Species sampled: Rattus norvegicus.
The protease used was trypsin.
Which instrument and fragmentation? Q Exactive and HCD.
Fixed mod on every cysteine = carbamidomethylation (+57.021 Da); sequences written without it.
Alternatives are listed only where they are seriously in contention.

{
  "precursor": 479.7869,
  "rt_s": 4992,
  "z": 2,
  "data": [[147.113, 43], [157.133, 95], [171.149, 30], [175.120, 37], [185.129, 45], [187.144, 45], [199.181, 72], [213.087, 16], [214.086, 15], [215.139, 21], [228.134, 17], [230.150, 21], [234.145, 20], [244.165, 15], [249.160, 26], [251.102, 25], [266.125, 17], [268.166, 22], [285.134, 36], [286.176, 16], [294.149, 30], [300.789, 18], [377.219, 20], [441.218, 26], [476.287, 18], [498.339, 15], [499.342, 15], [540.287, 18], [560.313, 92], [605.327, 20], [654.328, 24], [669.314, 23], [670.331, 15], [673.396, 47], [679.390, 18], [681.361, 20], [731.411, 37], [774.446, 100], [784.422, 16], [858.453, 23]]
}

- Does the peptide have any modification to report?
  None to report.

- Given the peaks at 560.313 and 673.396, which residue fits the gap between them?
  The gap is 113.083, which matches leucine or isoleucine (L/I), residue mass 113.084.

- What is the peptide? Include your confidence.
  ALTLSNLAR - 98%

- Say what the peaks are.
  157.133 -> a_2, 175.120 -> y_1, 185.129 -> b_2, 268.166 -> b_3-H2O, 286.176 -> b_3, 560.313 -> y_5, 673.396 -> y_6, 774.446 -> y_7

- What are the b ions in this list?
  b2 and b3.

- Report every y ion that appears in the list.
  y1, y5, y6 and y7.

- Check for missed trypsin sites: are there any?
  Missed cleavages: none.

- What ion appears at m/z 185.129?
  Peak m/z 185.129 -> b_2: the first 2 residues (AL), charge 1+.